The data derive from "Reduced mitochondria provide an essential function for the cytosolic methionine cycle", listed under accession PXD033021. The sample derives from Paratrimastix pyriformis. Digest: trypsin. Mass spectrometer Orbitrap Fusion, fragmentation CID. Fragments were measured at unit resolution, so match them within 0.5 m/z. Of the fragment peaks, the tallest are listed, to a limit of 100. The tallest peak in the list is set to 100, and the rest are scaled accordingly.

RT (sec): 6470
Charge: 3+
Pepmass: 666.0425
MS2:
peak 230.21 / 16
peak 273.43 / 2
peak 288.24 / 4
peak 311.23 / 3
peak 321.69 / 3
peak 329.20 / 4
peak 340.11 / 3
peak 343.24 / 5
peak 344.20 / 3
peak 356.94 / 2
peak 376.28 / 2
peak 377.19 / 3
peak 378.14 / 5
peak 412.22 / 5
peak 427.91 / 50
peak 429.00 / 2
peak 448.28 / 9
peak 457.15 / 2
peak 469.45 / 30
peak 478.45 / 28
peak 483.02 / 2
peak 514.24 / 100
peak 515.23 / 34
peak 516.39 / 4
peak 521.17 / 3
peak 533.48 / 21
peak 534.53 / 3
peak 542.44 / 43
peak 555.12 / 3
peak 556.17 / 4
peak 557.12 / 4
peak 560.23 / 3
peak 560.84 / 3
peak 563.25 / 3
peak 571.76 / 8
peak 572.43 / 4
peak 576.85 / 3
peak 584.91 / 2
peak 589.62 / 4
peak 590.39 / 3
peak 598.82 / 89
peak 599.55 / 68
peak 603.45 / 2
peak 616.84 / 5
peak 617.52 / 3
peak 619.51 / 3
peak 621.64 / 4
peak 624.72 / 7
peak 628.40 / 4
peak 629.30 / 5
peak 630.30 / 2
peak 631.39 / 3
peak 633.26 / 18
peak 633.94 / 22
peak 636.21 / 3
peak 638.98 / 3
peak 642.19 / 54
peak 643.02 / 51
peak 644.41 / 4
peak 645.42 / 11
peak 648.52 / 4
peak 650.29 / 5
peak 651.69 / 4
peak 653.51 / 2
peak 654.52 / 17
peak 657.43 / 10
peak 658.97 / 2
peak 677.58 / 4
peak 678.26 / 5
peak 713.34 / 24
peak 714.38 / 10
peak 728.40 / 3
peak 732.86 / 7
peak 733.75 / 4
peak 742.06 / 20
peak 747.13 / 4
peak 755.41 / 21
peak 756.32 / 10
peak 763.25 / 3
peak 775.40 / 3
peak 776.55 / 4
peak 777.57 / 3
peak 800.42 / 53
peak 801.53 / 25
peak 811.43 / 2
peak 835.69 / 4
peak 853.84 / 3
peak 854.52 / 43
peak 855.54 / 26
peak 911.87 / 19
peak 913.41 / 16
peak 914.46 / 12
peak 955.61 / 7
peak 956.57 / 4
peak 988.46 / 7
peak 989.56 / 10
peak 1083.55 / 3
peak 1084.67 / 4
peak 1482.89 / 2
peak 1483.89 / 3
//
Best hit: [+229.1629]-M[+15.9949]APPLVTQLSAQPEIR
Posterior probability: 99%
Mods: a TMT 6/10/11-plex tag on the N-terminus and oxidation on M1; Precursor error: +1.5 ppm; Explained intensity: 58%; Bonds covered: 11 of 15; Source protein: Adaptor protein complex 1/2 (AP-1/2) (PAPYR_2423, A0ABQ8UQC8); Position in protein: 284-299; Protein's organism: Paratrimastix pyriformis; Measured neutral mass: 1995.106 Da; Order not fixed by the main ion series: P3-L5, A11-Q12, P13-E14
Fragment ions: 288.24 is y2; 514.24 is y4; 713.34 is y6; 800.42 is y7; 913.41 is y8; 571.76 is y10++; 377.19 is b1; 448.28 is b2; 755.41 is b5; 854.52 is b6; 427.91 is b6++; 955.61 is b7; 478.45 is b7++; 1083.55 is b8; 542.44 is b8++; 598.82 is b9++; 1482.89 is b12; 742.06 is b12++; 911.87 is b15++; 533.48 is b8-H2O++; 633.26 is b10-H2O++; 515.23 is y4 13C; 714.38 is y6 13C; 756.32 is b5 13C; 801.53 is y7 13C; 855.54 is b6 13C; 914.46 is y8 13C; 956.57 is b7 13C; 1483.89 is b12 13C